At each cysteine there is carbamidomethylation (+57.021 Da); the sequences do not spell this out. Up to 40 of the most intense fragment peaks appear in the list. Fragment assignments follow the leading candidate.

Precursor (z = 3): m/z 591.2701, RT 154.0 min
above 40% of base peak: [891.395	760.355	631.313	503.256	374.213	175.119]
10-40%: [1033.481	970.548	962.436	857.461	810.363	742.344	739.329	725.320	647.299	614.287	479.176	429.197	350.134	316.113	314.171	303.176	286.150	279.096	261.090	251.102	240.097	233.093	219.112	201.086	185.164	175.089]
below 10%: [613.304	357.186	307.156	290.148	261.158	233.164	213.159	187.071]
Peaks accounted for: y1 175.119; int(DA) 187.071; int(AE) 201.086; int(FA) 219.112; int(ME-CO) 233.093; int(LF-CO) 233.164; a2 251.102; int(ME) 261.090; int(LF) 261.158; b2 279.096; y2-NH3 286.150; int(FAA) 290.148; y2 303.176; y5-H2O 2+ 307.156; int(AEL) 314.171; int(DAE) 316.113; b3 350.134; y3-NH3 357.186; y3 374.213; int(DAEL) 429.197; b4 479.176; y4 503.256; y5-H2O 613.304; y5-NH3 614.287; y5 631.313; b6 739.329; y6-H2O 742.344; y6 760.355; b7 810.363; y7 891.395; y8 962.436
Peptide candidates:
1. YDAELFAAMEQEAQR (prob. 99%)
Modified residues: none
Calculated monoisotopic mass: 1770.7883 Da
Protein match: Serine hydroxymethyltransferase 3 (glyA3, Q9HVI7)

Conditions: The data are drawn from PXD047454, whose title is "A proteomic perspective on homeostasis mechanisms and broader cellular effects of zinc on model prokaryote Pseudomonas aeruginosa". Source species: Pseudomonas aeruginosa PAO1. Protein cleavage by trypsin. Recorded on Q Exactive.